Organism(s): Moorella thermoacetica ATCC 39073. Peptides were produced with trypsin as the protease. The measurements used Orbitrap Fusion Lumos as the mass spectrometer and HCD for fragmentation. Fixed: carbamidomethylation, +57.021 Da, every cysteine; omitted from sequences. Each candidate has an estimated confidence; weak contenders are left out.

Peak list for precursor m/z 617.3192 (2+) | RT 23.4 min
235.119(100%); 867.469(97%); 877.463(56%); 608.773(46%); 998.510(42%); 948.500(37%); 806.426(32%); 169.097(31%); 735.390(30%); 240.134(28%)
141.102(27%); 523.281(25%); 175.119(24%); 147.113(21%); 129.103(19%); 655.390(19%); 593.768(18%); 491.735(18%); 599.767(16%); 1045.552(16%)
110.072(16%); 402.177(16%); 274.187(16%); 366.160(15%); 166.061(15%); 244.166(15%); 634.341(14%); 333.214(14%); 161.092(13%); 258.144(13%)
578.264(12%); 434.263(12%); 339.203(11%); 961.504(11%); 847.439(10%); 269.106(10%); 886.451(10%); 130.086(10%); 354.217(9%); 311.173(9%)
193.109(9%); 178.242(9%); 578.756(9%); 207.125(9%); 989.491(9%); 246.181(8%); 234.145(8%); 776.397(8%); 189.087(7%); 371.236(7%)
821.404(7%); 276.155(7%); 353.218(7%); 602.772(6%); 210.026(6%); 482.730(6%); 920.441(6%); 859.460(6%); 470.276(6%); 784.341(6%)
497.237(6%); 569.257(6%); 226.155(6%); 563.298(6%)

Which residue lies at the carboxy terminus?
Lysine, K.

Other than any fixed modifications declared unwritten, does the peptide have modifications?
No modifications to list.

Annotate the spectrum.
  129.103 y1-18
  130.086 y1-17
  147.113 y1
  161.092 a2
  189.087 b2
  240.134 int(PAA)
  246.181 y2
  258.144 a3
  311.173 int(PAAA)
  333.214 y3
  434.263 y4
  523.281 y11(2+)
  563.298 y5
  634.341 y6
  735.390 y7
  806.426 y8
  859.460 y9-18
  877.463 y9
  948.500 y10
  1045.552 y11

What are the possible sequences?
TSPAAATAETSVK
Confidence in the match: 99%

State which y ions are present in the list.
y1, y2, y3, y4, y5, y6, y7, y8, y9, y10 and y11.

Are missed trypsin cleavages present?
No missed sites.

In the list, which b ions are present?
b2.